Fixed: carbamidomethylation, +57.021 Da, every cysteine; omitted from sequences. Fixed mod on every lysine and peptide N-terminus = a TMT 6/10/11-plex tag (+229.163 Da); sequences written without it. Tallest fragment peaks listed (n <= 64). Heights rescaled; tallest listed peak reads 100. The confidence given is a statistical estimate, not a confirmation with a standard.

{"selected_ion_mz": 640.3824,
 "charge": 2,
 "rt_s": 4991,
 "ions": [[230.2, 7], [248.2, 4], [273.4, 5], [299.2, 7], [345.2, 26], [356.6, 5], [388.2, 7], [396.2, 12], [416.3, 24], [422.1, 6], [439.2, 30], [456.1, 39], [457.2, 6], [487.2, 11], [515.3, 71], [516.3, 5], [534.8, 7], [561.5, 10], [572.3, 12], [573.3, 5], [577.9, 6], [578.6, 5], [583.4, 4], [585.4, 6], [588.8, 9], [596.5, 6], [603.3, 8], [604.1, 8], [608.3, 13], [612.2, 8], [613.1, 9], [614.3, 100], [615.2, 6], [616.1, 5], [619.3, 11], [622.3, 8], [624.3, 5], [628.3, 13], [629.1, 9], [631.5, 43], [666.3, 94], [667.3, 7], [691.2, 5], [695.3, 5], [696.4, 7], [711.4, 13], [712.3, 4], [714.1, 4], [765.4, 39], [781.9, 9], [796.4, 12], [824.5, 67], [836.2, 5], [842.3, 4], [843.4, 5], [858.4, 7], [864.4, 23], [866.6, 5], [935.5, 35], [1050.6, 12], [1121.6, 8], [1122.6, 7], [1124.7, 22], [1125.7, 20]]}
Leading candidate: DAVVPIPPSR 99%
Modified residues: only the fixed ones; Formula: C55[13C]4H99N14[15N]O16; Calculated monoisotopic mass: 1278.7499 Da; Explained intensity: 65%; Backbone bonds with an ion: 6 of 9; From protein: Narbonolide/10-deoxymethynolide synthase PikA1 (PAPYR_8948, A0ABQ8U9J5); Residues: 1029-1038; Species: Paratrimastix pyriformis; Measured neutral mass: 1278.750 Da; Order not shown by the fragments: P7-R10
Peaks accounted for: {"y4": 456.1, "y6": 666.3, "y7": 765.4, "y8": 864.4, "y9": 935.5, "b1": 345.2, "b2": 416.3, "b3": 515.3, "b4": 614.3, "b5": 711.4, "b6": 824.5, "y4-NH3": 439.2, "a2": 388.2, "a3": 487.2, "parent-H2O²⁺": 631.5, "y4+i": 457.2, "b3+i": 516.3, "b4+i": 615.2, "y6+i": 667.3, "b5+i": 712.3}

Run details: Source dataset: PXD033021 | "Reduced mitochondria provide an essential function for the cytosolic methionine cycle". The sample is from Paratrimastix pyriformis. Sample conditions: material: cells; tmt channels: differential centrifugation subcellular fractions (LOPIT). The proteins had been digested by trypsin. MS/MS on Orbitrap Fusion, fragmentation by CID. The fragment scans are low resolution (about ±0.5 m/z).